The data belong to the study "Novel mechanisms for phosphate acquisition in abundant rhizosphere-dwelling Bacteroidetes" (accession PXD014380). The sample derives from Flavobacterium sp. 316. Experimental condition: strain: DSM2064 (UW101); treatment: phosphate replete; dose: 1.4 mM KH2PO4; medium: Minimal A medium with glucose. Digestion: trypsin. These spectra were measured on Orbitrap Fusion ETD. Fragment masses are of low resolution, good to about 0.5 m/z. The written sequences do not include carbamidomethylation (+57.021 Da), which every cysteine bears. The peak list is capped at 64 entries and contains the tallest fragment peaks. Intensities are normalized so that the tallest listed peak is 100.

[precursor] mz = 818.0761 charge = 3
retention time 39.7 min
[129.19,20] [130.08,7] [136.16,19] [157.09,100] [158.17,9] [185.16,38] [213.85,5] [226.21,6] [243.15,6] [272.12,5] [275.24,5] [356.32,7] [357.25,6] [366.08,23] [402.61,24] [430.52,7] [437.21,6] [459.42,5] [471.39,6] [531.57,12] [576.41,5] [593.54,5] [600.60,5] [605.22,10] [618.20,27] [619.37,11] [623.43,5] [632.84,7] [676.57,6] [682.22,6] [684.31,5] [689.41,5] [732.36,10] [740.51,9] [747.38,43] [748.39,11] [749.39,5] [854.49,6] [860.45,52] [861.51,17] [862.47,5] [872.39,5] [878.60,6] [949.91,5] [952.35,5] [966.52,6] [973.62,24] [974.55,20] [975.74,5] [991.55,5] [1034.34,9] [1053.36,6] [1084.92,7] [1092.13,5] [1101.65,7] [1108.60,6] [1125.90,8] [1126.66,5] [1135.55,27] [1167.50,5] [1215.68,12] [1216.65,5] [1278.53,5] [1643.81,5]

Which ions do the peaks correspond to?
618.20 -> y5, 747.38 -> y6 +E, 860.45 -> y7 +L, 973.62 -> y8 +L, 1101.65 -> y9 +Q, 1215.68 -> y10 +N, 1643.81 -> y14, 185.16 -> b2 +AI, 272.12 -> b3 +S, 676.57 -> b12²⁺, 740.51 -> b13²⁺ +Q, 129.19 -> y1-H2O, 157.09 -> a2, 136.16 -> Y immonium, 748.39 -> y6 M+1, 861.51 -> y7 M+1, 1216.65 -> y10 M+1

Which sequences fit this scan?
AISDYMKDNAQNQLLESERVK (99%)

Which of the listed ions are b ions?
b2, b3, b12 and b13.

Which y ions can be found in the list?
y5, y6, y7, y8, y9, y10 and y14.

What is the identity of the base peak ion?
The identity of the m/z 157.09 peak is a2: the first 2 residues (AI), charge 1+, minus CO.

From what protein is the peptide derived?
Gliding motility protein GldO (BB050_00766, A0A1G5KDD9, Flavobacterium anhuiense), residues 296 to 316.